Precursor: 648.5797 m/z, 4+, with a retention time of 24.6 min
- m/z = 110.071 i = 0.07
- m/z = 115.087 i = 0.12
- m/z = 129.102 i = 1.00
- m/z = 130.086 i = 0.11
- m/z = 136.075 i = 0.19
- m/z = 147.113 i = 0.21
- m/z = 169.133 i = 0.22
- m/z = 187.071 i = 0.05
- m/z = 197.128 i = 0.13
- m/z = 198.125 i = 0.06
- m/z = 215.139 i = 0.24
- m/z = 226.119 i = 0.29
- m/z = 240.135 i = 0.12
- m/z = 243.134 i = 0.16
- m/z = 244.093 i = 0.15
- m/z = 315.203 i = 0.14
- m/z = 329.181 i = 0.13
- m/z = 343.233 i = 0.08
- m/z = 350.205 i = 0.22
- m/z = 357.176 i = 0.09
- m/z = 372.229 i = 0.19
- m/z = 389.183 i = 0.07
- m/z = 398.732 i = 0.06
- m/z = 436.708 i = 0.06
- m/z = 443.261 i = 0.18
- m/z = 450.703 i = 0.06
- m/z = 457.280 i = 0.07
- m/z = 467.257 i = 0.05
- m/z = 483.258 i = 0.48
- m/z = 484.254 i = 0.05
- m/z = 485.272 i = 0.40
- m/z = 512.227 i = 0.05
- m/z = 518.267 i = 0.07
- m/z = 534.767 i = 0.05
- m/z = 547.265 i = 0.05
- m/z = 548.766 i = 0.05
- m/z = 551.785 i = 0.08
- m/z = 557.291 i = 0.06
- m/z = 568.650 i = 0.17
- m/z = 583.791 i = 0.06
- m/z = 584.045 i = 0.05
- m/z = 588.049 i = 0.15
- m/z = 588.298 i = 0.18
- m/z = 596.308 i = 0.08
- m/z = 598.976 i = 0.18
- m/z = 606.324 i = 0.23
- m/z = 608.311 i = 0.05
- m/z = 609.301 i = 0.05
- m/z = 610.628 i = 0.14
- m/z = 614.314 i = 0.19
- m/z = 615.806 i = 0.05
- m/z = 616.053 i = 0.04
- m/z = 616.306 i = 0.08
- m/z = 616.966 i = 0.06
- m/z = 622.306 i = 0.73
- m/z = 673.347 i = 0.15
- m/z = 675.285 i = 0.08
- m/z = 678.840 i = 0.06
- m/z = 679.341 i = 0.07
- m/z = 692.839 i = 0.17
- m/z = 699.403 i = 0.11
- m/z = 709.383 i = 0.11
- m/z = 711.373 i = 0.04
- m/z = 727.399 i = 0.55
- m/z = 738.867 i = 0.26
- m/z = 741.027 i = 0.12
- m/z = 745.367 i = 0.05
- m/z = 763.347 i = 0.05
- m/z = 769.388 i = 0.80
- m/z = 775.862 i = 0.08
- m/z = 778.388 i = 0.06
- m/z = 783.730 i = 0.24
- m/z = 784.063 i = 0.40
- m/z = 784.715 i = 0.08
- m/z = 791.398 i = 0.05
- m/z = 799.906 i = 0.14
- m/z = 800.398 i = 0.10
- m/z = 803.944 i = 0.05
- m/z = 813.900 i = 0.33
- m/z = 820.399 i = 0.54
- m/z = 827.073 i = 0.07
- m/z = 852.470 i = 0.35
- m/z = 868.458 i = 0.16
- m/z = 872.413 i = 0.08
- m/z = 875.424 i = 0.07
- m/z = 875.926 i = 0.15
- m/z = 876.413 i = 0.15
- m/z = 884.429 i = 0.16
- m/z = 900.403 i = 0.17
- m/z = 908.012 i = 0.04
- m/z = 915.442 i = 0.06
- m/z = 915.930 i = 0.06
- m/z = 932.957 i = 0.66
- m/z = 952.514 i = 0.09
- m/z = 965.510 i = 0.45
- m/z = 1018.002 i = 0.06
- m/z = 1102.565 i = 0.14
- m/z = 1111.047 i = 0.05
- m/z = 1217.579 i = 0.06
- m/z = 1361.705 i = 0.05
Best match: LEKGEGLPQYMKDHPVYYAGPAK
Confidence in the match: very high, 99%
Runners-up: nothing close
Mods: none
Precursor error: +0.3 ppm
Share of listed intensity explained: 72%
Bond coverage: 18 of 22
Protein: Fumarate hydratase class I (Amuc_2144, B2UPS4)
Protein positions: 403-425
Organism: Akkermansia muciniphila
Residues the ladder does not order: L1-E2, G4-E5, A19-G20, P21-A22
Peak annotations: {"110.071": "imm H", "129.102": "y1-H2O", "130.086": "y1-NH3", "136.075": "imm Y", "147.113": "y1", "169.133": "PV-CO internal", "187.071": "GE internal", "197.128": "PV internal", "198.125": "PQ-CO internal", "215.139": "a2", "226.119": "PQ internal", "243.134": "b2", "244.093": "GEG internal", "315.203": "y3", "343.233": "a3", "357.176": "GEGL internal", "389.183": "PQY internal", "443.261": "y5", "483.258": "y9++", "512.227": "MKDH internal", "547.265": "y14+++", "551.785": "y10++", "557.291": "b5", "588.049": "y21++++", "588.298": "y21++++ isotope", "596.308": "b6-H2O", "606.324": "y6", "608.311": "b16+++", "609.301": "y11++", "614.314": "b6", "622.306": "y16+++", "673.347": "y12++", "679.341": "b12-NH3++", "699.403": "a7", "709.383": "b7-H2O", "727.399": "b7", "738.867": "y13++", "741.027": "y20+++", "745.367": "b13++", "763.347": "PQYMKD internal", "769.388": "y7", "783.730": "y21+++", "784.063": "y21+++ isotope", "813.900": "b14++", "820.399": "y14++", "868.458": "y8", "875.424": "y15-H2O++", "875.926": "y15-NH3++", "884.429": "y15++", "932.957": "y16++", "952.514": "b9", "965.510": "y9", "1018.002": "y18++", "1102.565": "y10", "1111.047": "y20++"}

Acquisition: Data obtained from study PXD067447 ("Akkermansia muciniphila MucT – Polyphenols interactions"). Sample species: Akkermansia muciniphila ATCC BAA-835. Sample conditions: strain: MucT (ATCC BAA-835); material: cells; medium: basal medium; treatment: vehicle control; time: 21 h. The peptides result from digestion with trypsin. Recorded with HCD fragmentation (instrument: Orbitrap Exploris 480).